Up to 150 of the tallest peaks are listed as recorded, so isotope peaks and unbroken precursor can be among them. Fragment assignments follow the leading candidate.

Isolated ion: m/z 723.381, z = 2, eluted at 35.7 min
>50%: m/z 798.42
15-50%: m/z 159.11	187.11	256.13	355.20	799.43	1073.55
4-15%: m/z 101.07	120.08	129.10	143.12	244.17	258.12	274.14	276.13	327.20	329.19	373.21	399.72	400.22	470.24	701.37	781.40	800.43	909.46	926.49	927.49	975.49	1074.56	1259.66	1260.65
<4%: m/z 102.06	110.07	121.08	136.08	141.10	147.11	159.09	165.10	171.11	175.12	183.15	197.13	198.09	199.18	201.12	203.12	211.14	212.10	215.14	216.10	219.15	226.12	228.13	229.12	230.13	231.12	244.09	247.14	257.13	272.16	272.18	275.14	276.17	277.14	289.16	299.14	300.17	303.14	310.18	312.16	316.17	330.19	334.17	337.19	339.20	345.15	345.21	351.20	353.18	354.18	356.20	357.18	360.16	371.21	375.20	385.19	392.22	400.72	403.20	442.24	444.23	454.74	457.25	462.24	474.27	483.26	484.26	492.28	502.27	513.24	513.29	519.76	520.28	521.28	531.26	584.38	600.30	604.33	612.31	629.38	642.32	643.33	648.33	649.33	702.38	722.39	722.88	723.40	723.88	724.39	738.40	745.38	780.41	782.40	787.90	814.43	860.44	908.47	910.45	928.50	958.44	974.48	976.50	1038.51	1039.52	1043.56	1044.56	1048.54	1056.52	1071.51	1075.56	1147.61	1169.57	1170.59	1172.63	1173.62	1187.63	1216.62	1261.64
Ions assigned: 101.07 Imm-Q; 120.08 Imm-F; 121.08 Imm-F 13C; 159.11 a2; 175.12 y1; 187.11 b2; 219.15 VF-CO internal; 226.12 QP internal; 247.14 VF internal; 256.13 b3-H2O; 257.13 b3-H2O 13C; 274.14 b3; 275.14 b3 13C; 276.13 FQ internal; 277.14 FQ internal 13C; 312.16 y3-NH3; 316.17 SVF-H2O internal; 329.19 y3; 330.19 y3 13C; 334.17 SVF internal; 345.21 a4; 355.20 b4-H2O; 356.20 b4-H2O 13C; 373.21 b4; 375.20 VFQ internal; 399.72 y7^2; 400.22 y7^2 13C; 400.72 y7^2 13C2; 457.25 y4; 462.24 SVFQ internal; 470.24 FQPP internal; 492.28 a5; 502.27 b5-H2O; 520.28 b5; 521.28 b5 13C; 604.33 y5; 648.33 b6; 649.33 b6 13C; 701.37 y6; 702.38 y6 13C; 781.40 y7-NH3; 782.40 y7-NH3 13C; 798.42 y7; 799.43 y7 13C; 800.43 y7 13C2; 909.46 y8-NH3; 926.49 y8; 927.49 y8 13C; 1056.52 y9-NH3; 1073.55 y9; 1074.56 y9 13C; 1075.56 y9 13C2; 1259.66 y11; 1260.65 y11 13C
Peptide matches:
1. SVSVFQPPFQPGR | 99%
PTMs: none | Formula: C67H100N18O18 | Share of listed intensity explained: 73% | From protein: Ubiquitin carboxyl-terminal hydrolase 19 (USP19, O94966) | Species: Homo sapiens | Residues the ladder does not order: S1-V2, P11-G12

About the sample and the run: Material from Homo sapiens was analysed. Sample details: run type: fraction series; strain: Hep3B; material: cells; health: hepatocellular carcinoma; method: Q Exactive, data-dependent LC-MS/MS; fraction: fraction 15. Frag. method: HCD.